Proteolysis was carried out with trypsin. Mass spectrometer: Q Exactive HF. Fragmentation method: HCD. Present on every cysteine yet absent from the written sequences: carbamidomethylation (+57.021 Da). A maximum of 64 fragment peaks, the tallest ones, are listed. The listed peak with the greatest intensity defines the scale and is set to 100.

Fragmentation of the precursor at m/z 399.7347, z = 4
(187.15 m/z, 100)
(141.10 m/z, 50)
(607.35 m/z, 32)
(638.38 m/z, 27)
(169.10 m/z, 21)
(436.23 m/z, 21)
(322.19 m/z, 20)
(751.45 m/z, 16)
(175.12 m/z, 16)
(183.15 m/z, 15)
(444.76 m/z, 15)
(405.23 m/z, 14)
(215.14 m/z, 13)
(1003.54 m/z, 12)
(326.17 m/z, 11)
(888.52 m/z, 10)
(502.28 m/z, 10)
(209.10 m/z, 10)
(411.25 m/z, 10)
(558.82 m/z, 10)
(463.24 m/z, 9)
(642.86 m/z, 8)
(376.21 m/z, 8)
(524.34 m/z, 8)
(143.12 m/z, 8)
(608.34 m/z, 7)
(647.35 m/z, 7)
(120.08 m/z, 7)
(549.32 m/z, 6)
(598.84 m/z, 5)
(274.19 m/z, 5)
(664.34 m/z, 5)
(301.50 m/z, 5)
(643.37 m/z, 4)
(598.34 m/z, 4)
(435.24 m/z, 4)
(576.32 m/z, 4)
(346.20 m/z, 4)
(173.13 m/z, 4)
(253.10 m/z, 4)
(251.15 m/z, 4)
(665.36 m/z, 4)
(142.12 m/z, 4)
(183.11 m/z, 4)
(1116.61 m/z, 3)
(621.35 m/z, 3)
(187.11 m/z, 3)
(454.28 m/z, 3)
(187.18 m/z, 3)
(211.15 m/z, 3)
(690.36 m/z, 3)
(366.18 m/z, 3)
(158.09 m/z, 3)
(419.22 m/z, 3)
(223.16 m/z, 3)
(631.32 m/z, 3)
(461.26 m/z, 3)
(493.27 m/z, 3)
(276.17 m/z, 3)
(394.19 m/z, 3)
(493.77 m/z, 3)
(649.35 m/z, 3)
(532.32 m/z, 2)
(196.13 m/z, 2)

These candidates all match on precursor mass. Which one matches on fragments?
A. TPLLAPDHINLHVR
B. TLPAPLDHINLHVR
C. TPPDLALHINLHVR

Best fit: B

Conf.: secure
Fragment matches: 141.10 [int. PA-CO], 158.09 [y1-NH3], 169.10 [int. PA], 175.12 [y1], 183.15 [int. LP-CO], 187.15 [a2], 211.15 [int. LP], 215.14 [b2], 251.15 [y6^3+], 253.10 [int. DH], 274.19 [y2], 326.17 [int. PLD], 346.20 [y12^4+], 366.18 [int. LDH], 405.23 [y10^3+], 411.25 [y3], 444.76 [y7^2+], 461.26 [y12^3+], 493.27 [y8-H2O^2+], 493.77 [y8-NH3^2+], 502.28 [y8^2+], 524.34 [y4], 558.82 [y9^2+], 576.32 [int. PLDHI], 598.34 [y10-H2O^2+], 598.84 [y10-NH3^2+], 607.35 [y10^2+], 621.35 [y5-NH3], 631.32 [int. PAPLDH], 638.38 [y5], 642.86 [y11^2+], 690.36 [int. PLDHIN], 751.45 [y6], 888.52 [y7], 1003.54 [y8], 1116.61 [y9]
Probable second peptide in the scan: AHLPLDINFR/3 at m/z 399.23, with 209.10 [b2], 322.19 [b3], 436.23 [y3], 532.32 [b5], 549.32 [y4], 647.35 [b6], 664.34 [y5]